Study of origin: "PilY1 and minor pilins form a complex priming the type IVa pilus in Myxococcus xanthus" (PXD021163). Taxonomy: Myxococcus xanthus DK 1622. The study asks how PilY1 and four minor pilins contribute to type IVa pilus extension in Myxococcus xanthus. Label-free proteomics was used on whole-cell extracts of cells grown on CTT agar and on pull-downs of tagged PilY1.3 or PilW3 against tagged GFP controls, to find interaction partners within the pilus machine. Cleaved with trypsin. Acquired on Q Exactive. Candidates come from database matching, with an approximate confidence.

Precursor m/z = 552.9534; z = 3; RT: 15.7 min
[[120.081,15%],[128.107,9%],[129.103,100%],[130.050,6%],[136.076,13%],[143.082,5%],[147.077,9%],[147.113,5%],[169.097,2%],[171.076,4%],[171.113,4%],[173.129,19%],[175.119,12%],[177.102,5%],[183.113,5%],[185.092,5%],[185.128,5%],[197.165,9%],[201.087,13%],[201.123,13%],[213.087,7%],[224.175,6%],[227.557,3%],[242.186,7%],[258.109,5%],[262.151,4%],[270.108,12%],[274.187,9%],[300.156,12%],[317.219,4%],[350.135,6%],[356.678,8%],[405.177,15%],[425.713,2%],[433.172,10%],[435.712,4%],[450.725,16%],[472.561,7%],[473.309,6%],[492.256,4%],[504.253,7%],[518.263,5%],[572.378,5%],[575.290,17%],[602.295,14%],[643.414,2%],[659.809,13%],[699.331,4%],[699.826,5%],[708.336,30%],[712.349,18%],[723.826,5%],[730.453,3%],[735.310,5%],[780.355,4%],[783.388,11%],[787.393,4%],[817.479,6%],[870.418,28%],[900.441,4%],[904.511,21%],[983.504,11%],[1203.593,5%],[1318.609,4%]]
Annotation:
ion	m/z
Imm-Y	136.08
y1	175.12
b2-H2O	224.18
b2	242.19
y2	262.15
int(PDG)	270.11
y6++	356.68
int(PDGY)	433.17
y8++	435.71
y13+++	472.56
y9++	492.26
y4	504.25
y5	575.29
y11++	602.30
y12++	659.81
y13-H2O++	699.33
y13-NH3++	699.83
y13++	708.34
y6	712.35
y7	783.39
y8	870.42
y9	983.50
y11	1203.59
y12	1318.61
Leading candidate: KLPDGYLSAHANQSR 0.99
Modifications: none
Elemental formula: C71H113N23O23
Share of listed intensity explained: 40%
Bond coverage: 11 of 14
Neutral mass: 1655.838 Da
Order taken from the database: K1-L2, G5-Y6, N12-Q13